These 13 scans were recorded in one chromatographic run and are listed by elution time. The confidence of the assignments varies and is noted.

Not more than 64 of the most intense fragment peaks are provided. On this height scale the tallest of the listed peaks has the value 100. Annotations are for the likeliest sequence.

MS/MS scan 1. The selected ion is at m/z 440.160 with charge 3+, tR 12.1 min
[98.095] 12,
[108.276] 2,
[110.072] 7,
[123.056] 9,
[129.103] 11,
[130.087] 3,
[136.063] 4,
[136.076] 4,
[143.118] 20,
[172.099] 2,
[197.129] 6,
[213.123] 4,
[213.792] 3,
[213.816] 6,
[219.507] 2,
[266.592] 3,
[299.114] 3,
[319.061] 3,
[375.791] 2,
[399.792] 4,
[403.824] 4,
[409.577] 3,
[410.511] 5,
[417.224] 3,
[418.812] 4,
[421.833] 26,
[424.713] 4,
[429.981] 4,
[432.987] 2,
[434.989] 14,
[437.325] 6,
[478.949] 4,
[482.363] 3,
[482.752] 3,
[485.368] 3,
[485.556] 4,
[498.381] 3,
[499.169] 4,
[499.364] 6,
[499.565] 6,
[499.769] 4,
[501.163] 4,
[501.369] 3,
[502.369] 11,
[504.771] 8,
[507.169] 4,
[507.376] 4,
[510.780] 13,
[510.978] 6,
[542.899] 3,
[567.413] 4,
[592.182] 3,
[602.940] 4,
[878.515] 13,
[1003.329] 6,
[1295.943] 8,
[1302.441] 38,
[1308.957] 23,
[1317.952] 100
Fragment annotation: -
Peptide candidates: unknown

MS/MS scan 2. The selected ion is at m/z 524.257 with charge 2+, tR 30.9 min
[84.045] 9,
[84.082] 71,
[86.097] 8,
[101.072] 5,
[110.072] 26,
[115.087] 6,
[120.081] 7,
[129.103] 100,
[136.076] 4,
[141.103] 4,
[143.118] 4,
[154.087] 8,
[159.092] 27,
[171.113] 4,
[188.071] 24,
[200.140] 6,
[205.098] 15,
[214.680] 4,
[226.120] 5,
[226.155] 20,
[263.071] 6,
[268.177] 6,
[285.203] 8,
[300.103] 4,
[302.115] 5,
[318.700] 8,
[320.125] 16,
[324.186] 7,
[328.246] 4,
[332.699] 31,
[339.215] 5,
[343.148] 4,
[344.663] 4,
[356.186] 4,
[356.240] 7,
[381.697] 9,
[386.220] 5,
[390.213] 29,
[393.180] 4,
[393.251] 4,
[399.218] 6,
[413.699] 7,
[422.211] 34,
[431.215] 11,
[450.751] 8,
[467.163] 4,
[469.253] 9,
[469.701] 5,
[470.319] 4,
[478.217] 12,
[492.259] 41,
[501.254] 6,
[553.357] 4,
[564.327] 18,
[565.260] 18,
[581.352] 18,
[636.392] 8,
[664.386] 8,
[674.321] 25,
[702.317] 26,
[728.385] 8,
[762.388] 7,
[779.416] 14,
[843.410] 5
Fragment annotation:
205.098  y1
320.125  y2
467.163  y3
285.203  b2
356.240  b3
581.352  b5
728.385  b6
843.410  b7
422.211  b7++
302.115  y2-H2O
268.177  b2-NH3
339.215  b3-NH3
564.327  b5-NH3
664.386  b6-CH4SO
356.186  b6-NH3++
779.416  b7-CH4SO
413.699  b7-NH3++
328.246  a3
553.357  a5
492.259  precursor-CH4SO++
84.045  imm(Q-NH3)
84.082  imm(K-NH3)
101.072  imm(Q)
159.092  imm(W)
Peptide candidates:
1. KRAPQM[Oxidation]DW | 90%

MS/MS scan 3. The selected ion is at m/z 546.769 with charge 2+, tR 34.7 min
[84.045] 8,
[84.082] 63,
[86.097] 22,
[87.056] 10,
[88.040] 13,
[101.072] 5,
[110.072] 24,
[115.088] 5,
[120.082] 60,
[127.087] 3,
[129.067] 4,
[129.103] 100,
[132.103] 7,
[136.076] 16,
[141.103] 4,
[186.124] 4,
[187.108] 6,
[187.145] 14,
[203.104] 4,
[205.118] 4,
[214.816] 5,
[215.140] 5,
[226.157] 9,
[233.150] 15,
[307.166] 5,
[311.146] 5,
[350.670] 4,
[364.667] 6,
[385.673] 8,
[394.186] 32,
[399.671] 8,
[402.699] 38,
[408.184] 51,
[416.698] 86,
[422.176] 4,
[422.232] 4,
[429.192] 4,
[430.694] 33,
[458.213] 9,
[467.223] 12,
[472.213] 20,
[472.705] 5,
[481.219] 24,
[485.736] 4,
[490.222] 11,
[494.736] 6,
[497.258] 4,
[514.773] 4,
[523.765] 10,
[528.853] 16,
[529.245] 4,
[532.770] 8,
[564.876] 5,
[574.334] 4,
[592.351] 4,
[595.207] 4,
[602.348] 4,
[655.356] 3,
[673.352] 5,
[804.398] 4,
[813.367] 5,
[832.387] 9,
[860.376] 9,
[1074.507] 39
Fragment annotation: -
Peptide candidates: no peptide assigned

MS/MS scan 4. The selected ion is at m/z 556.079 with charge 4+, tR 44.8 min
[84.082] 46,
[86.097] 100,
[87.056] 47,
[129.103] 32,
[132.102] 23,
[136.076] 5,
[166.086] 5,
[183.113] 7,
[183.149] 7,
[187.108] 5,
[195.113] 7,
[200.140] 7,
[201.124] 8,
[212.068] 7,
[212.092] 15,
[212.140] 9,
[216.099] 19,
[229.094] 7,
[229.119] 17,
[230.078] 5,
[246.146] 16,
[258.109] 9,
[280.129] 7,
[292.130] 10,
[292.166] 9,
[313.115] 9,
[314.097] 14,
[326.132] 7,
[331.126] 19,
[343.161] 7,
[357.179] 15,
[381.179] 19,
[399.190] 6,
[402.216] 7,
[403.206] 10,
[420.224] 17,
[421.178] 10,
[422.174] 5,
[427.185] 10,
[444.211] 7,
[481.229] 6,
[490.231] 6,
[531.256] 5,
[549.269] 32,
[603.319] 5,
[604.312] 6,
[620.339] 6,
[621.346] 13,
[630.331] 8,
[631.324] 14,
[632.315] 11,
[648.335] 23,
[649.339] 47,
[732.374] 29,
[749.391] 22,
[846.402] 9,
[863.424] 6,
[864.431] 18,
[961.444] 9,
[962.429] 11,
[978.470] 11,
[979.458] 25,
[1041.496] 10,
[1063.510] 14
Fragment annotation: -
Peptide candidates: no confident match

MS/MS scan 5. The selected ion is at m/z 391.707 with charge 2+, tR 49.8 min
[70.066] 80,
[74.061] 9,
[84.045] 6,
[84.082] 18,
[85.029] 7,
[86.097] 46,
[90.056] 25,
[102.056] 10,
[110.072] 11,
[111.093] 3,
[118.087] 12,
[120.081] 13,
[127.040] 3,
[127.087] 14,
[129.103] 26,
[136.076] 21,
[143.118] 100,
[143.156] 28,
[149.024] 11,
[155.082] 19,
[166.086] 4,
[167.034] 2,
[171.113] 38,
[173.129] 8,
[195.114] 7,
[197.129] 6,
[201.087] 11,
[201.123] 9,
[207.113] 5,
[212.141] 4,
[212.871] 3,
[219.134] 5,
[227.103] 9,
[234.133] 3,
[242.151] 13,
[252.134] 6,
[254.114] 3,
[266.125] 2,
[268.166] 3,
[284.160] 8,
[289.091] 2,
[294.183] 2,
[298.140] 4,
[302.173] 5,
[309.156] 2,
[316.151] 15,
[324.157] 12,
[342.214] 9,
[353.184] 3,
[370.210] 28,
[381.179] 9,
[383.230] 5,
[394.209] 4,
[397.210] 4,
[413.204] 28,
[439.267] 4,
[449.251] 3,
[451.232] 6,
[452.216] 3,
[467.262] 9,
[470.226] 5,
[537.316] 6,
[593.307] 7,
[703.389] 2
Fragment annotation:
90.056  y1
316.151  y3
413.204  y4
470.226  y5
171.113  b2
242.151  b3
370.210  b5
467.262  b6
201.087  y2-H2O
298.140  y3-H2O
452.216  y5-H2O
449.251  b6-H2O
143.118  a2
342.214  a5
439.267  a6
127.087  int. GP-CO
155.082  int. GP
195.114  int. PP
227.103  int. PE
252.134  int. GPP
324.157  int. PPE
381.179  int. GPPE
70.066  imm(P)
84.045  imm(E-H2O)
86.097  imm(L/I)
102.056  imm(E)
Peptide candidates:
1. GLAAGPPEA | 95%

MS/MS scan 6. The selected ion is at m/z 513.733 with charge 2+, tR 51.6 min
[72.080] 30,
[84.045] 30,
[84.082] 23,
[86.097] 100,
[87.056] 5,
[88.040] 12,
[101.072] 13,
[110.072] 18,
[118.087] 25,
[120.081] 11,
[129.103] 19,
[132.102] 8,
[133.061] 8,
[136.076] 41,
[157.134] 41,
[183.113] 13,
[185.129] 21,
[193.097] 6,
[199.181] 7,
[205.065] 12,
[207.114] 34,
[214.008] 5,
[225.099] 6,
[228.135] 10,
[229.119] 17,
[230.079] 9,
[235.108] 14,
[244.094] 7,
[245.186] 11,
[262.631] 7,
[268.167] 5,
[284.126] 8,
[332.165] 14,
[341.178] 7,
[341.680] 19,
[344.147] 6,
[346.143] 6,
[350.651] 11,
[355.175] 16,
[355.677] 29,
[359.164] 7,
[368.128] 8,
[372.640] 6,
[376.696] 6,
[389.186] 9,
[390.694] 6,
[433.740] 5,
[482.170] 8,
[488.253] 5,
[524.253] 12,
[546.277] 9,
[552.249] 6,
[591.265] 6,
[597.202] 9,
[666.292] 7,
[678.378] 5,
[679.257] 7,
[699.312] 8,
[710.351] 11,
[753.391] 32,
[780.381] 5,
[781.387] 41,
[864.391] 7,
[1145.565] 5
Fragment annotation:
118.087  y1
185.129  b2
332.165  b3
389.186  b4
552.249  b5
666.292  b6
228.135  y2-H2O
229.119  y2-NH3
344.147  y3-NH3
268.167  b3-CH4SO
488.253  b5-CH4SO
157.134  a2
524.253  a5
368.128  int. M[Oxidation]GY
482.170  int. M[Oxidation]GYN
72.080  imm(V)
84.045  imm(Q-NH3)
86.097  imm(L/I)
87.056  imm(N)
88.040  imm(D)
101.072  imm(Q)
136.076  imm(Y)
Peptide candidates:
1. ALM[Oxidation]GYNDQV | 95%

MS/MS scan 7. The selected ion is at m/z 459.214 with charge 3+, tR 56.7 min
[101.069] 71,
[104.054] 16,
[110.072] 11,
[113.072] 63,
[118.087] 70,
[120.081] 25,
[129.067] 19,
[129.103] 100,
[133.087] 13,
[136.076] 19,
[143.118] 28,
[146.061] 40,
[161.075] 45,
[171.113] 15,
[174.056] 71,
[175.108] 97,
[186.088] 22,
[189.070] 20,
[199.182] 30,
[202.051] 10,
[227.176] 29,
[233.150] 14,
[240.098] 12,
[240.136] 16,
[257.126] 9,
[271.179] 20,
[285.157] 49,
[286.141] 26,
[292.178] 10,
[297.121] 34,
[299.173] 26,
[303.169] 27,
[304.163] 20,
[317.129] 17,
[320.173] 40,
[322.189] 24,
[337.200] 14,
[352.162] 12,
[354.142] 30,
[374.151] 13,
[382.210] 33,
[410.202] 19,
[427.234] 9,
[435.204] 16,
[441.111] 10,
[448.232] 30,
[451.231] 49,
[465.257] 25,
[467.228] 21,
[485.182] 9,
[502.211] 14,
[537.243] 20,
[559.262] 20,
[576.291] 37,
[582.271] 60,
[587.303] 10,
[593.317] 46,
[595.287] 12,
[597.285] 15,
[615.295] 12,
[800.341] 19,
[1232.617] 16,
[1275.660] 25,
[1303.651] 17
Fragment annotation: -
Peptide candidates: unknown

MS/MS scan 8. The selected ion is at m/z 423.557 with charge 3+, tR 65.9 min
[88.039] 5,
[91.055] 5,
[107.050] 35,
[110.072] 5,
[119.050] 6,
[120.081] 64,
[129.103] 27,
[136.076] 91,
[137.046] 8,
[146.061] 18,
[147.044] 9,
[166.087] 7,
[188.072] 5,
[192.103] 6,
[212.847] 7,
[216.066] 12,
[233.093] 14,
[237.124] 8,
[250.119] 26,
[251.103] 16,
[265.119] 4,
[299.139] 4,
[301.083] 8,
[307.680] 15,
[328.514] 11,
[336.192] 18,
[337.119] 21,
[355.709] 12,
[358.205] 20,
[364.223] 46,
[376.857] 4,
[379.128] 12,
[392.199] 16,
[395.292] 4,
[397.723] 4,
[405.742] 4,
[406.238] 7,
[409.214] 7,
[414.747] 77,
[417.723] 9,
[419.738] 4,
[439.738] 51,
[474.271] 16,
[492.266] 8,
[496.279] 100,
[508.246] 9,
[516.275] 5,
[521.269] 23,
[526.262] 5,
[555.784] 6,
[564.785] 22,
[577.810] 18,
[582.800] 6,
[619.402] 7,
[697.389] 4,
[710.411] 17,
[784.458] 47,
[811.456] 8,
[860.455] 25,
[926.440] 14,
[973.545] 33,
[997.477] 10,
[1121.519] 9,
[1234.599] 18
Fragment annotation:
364.223  y5++
414.747  y6++
496.279  y7++
577.810  y8++
710.411  y5-NH3
355.709  y5-NH3++
811.456  y6-NH3
405.742  y6-H2O++
406.238  y6-NH3++
973.545  y7-H2O
250.119  a2
136.076  imm(Y)
Peptide candidates:
1. NYYTPRWRL | 95%

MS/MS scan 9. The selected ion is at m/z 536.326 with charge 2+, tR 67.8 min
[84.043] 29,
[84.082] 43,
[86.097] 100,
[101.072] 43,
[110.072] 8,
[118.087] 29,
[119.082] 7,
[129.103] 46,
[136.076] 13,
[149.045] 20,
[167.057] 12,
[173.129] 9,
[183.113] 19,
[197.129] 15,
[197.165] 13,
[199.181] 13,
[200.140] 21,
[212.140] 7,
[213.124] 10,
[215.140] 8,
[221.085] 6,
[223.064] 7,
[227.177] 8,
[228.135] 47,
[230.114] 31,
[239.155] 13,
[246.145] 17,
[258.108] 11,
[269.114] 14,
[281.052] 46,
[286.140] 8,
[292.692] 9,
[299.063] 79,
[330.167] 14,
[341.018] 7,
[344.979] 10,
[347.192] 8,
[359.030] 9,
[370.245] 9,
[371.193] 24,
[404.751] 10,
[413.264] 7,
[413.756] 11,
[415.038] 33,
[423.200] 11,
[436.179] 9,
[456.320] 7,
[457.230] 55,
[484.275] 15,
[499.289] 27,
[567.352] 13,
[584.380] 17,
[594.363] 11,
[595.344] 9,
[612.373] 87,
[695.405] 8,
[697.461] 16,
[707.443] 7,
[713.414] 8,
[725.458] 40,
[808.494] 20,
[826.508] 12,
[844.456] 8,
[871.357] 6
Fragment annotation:
118.087  y1
246.145  y2
347.192  y3
370.245  b3
499.289  b4
612.373  b5
725.458  b6
826.508  b7
413.756  b7++
228.135  y2-H2O
330.167  y3-NH3
594.363  b5-H2O
595.344  b5-NH3
707.443  b6-H2O
808.494  b7-H2O
404.751  b7-H2O++
584.380  a5
697.461  a6
371.193  int. IQE
484.275  int. IQEI
84.082  imm(K-NH3)
86.097  imm(L/I)
101.072  imm(Q)
Peptide candidates:
1. KIQEILTQV | 95%

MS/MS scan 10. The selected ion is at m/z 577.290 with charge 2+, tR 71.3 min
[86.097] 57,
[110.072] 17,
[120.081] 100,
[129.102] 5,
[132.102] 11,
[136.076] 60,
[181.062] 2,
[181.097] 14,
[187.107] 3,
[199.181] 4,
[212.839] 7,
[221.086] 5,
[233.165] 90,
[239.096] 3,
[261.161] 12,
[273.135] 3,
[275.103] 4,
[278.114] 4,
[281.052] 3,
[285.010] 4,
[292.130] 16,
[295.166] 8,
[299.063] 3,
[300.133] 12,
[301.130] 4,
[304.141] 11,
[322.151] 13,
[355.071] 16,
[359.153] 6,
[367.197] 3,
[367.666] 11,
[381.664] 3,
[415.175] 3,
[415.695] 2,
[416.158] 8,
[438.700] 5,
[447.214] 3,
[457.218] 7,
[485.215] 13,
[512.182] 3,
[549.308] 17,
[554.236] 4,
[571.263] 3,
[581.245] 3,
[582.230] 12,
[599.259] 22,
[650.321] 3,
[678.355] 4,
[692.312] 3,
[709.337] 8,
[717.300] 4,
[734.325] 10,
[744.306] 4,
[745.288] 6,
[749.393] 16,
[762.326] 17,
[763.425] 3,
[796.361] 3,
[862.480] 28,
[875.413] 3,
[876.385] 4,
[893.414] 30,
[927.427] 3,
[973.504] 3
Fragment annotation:
132.102  y1
295.166  y2
709.337  y5
796.361  y6
893.414  y7
447.214  y7++
261.161  b2
692.312  y5-NH3
875.413  y7-H2O
876.385  y7-NH3
438.700  y7-NH3++
233.165  a2
273.135  int. HY-CO
278.114  int. YN
301.130  int. HY
304.141  int. PSH-H2O
322.151  int. PSH
415.175  int. HYN
485.215  int. PSHY
599.259  int. PSHYN
762.326  int. PSHYNY
86.097  imm(L/I)
110.072  imm(H)
120.081  imm(F)
136.076  imm(Y)
Peptide candidates:
1. FLPSHYNYL | 80%
2. anything else | 20%

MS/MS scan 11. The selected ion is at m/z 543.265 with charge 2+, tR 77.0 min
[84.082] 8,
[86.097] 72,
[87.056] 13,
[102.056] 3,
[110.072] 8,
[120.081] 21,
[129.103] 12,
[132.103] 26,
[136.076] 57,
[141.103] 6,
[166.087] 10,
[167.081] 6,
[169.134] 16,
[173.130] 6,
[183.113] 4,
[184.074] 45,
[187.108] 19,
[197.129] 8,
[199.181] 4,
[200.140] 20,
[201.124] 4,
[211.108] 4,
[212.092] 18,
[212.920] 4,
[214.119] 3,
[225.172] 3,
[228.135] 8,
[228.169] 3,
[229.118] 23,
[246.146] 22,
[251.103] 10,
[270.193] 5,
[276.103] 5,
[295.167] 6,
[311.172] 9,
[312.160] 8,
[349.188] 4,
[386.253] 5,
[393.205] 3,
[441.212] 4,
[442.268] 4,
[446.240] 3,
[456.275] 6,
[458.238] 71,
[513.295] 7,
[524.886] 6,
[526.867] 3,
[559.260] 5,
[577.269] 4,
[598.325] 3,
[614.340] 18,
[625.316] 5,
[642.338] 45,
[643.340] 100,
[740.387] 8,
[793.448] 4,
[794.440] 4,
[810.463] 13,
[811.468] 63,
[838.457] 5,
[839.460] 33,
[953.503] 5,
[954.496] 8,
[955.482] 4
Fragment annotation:
132.103  y1
295.167  y2
201.124  b2
577.269  b5
183.113  b2-H2O
559.260  b5-H2O
173.130  a2
86.097  imm(L/I)
136.076  imm(Y)
Peptide candidates:
1. SLM[Oxidation]QTVDYL | 40%
2. anything else | 60%

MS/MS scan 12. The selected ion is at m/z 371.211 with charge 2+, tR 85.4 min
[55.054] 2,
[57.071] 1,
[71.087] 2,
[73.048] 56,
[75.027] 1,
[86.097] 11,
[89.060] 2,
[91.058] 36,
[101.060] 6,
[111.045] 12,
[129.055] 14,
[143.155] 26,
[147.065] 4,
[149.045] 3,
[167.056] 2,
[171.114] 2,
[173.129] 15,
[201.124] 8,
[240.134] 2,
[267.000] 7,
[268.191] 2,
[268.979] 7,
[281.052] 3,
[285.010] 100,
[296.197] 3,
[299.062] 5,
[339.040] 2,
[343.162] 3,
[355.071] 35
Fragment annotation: -
Peptide candidates: not identified

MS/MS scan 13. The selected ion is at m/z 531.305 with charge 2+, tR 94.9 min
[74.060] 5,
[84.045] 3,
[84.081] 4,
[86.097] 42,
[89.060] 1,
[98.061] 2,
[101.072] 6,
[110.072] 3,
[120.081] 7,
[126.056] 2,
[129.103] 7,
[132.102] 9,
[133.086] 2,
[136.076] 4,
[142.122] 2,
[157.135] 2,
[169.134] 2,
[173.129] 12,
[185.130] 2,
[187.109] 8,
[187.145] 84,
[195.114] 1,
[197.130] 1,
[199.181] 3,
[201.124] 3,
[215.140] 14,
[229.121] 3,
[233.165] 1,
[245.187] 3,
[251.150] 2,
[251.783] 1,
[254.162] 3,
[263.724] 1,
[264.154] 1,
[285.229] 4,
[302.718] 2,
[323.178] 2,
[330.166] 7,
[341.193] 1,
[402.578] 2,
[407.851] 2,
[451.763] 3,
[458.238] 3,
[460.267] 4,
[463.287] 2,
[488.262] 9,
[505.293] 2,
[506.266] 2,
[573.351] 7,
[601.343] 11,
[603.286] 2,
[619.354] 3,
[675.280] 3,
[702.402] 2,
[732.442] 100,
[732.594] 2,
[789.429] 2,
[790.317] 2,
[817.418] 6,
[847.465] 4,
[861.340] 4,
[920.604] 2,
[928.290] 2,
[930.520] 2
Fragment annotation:
132.102  y1
245.187  y2
732.442  y6
847.465  y7
215.140  b2
330.166  b3
817.418  b7
930.520  b8
197.130  b2-H2O
74.060  a1
187.145  a2
789.429  a7
201.124  int. LD-CO
229.121  int. LD
254.162  int. PR
341.193  int. PRS
488.262  int. PRSF
601.343  int. PRSFL
86.097  imm(L/I)
120.081  imm(F)
Peptide candidates:
1. TLDPRSFLL | 60%
2. anything else | 40%

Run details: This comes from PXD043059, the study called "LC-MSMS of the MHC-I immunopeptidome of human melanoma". Derived from Homo sapiens. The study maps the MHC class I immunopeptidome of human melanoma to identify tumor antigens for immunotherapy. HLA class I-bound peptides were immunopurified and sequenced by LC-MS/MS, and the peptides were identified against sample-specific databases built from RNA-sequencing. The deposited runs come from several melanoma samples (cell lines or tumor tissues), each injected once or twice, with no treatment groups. The peptides under study were measured in the absence of a protease digestion step. Measured on orbitrap.